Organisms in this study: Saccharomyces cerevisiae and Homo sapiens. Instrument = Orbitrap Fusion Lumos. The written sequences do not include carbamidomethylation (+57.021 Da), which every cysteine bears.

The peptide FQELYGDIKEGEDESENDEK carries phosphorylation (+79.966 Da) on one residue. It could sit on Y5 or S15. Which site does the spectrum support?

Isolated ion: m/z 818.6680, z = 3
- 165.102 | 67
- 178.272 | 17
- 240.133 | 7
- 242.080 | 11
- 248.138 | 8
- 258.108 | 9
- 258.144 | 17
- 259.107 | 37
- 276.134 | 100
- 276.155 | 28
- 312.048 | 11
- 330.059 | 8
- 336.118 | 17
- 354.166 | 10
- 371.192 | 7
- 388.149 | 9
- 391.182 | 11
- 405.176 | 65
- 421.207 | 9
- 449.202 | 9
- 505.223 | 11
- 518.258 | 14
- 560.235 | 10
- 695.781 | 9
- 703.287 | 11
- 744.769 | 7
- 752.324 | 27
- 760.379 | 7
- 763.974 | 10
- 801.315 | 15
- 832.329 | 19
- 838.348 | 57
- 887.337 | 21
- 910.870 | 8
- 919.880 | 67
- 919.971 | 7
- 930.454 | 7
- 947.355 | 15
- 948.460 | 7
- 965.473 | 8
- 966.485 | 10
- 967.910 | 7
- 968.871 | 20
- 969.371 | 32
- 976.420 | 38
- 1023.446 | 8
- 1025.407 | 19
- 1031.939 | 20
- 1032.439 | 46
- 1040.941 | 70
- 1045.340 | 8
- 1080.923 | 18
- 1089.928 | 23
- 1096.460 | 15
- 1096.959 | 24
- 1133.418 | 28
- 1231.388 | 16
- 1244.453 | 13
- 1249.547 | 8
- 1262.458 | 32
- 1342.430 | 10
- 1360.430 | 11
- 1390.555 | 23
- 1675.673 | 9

The signal assigned to y15^2 at 887.337, y10 at 1231.388 and y11 at 1360.430 is compatible with S15 and not with Y5. Answer: S15 (FQELYGDIKEGEDES[Phospho]ENDEK).

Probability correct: 0.99
Peak annotations: 248.138 a2 | 258.108 internal QE | 258.144 y2-18 | 259.107 b2-17 | 276.134 b2 | 276.155 y2 | 336.118 internal YGD | 371.192 internal QEL | 388.149 b3-17 | 391.182 y3 | 405.176 b3 | 449.202 internal LYGD | 505.223 y4 | 518.258 b4 | 695.781 y12-98^2 | 703.287 y6-98 | 744.769 y12^2 | 752.324 y13-98^2 | 801.315 y13^2 | 832.329 y7-98 | 838.348 y15-98^2 | 887.337 y15^2 | 910.870 b15^2 | 919.880 y16-98^2 | 947.355 y8-98 | 948.460 b8-18 | 968.871 y16^2 | 969.371 y16^2+i | 976.420 y17-98^2 | 1025.407 y17^2 | 1040.941 b18-98^2 | 1045.340 y8 | 1080.923 b18-18^2 | 1089.928 b18^2 | 1133.418 y10-98 | 1231.388 y10 | 1262.458 y11-98 | 1342.430 y11-18 | 1360.430 y11 | 1390.555 y12-98 | 1675.673 y15-98